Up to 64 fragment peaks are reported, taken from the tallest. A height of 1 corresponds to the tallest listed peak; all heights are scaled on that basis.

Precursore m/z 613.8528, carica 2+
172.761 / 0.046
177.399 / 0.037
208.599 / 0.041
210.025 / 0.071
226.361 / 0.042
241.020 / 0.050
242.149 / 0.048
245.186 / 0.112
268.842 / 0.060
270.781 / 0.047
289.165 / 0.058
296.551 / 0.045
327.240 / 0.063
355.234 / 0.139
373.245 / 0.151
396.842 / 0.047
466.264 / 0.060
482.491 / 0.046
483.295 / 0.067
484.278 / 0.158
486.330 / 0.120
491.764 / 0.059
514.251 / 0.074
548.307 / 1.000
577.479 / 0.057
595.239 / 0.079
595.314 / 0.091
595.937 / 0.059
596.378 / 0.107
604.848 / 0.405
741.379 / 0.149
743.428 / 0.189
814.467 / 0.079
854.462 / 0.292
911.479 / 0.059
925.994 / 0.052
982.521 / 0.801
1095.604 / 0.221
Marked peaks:
245.186  y2 +LL
373.245  y4 +GA
486.330  y5 +I
743.428  y7 +EQ
814.467  y8 +A
484.278  b5
741.379  b7 +EQ
854.462  b8 +I
911.479  b9 +G
982.521  b10 +A
1095.604  b11 +L
355.234  y4-H2O
466.264  b5-H2O
595.314  b6-H2O
604.848  prec-H2O(2+)
242.149  QI internal
Sequence: VVDVAEQIGALL (99%)
Modified residues: none
Formula: C55H95N13O18
Calculated monoisotopic mass: 1225.6918 Da
Precursor error: -0.6 ppm
Intensity explained: 58%
Cleavages seen: 7 of 11
Precursor neutral mass: 1225.691 Da
Cleavage: one end was not made by the enzyme
Order taken from the database: V1-V4, E6-Q7

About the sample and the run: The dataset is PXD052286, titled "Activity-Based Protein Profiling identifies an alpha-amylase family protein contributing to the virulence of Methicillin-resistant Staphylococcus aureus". Source species: Staphylococcus aureus. Activity-based protein profiling was used to find active retaining glycosidases in methicillin-resistant Staphylococcus aureus as possible drug targets. Live USA300 JE2 cells were labelled with a cocktail of three biotinylated glycosidase probes or with DMSO vehicle, in three biological replicates, and the probe-bound proteins were enriched on streptavidin and identified by LC-MS/MS. Candidate enzymes were then tested by CRISPRi silencing for growth, biofilm formation and virulence. The sample: strain: USA300 JE2; material: cells; medium: tryptic soy agar with 100 mM MgCl2; time: 24 h growth; extract: streptavidin enrichment of probe-labelled proteins. The proteins had been digested by trypsin. Which instrument and fragmentation? LTQ Orbitrap and CID.